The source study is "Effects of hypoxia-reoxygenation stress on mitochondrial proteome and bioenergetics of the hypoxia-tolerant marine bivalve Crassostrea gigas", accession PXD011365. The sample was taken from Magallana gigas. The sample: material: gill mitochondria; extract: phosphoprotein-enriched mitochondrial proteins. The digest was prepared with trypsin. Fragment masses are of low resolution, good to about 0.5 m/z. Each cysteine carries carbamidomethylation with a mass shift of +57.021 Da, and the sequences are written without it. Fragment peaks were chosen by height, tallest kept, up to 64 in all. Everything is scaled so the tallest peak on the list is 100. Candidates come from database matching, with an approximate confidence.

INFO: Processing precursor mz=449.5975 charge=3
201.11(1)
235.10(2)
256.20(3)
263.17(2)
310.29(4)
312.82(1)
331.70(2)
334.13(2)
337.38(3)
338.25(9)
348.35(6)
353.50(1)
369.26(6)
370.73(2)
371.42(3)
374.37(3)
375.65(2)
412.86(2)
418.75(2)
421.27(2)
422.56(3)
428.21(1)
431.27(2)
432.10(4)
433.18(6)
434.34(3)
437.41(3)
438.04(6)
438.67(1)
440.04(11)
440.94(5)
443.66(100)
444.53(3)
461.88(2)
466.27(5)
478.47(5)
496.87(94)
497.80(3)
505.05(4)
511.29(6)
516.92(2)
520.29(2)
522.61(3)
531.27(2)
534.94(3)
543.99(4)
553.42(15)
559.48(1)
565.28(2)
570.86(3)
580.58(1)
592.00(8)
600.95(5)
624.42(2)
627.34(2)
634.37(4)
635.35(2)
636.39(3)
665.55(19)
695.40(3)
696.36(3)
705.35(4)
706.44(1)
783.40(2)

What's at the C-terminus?
Lysine [K].

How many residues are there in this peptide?
12 residues in total.

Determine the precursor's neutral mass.
The calculation (m/z − 1.00728) × 3 returns 1345.771 Da.

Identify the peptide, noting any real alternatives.
QIIPAEAIHINK (99%)

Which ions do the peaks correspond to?
ion	m/z
y3	374.37
y4	511.29
y5	624.42
y6	695.40
y6++	348.35
y9++	496.87
y10++	553.42
b3-NH3	338.25
p-H2O+++	443.66

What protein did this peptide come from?
non-specific protein-tyrosine kinase (CGI_10014126, K1P9Y6), residues 172 to 183; it is shared, with other genes numbering 2.

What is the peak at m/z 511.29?
m/z 511.29 = y4; the last 4 residues (HINK), charge 1+.

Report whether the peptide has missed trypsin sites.
No site was missed.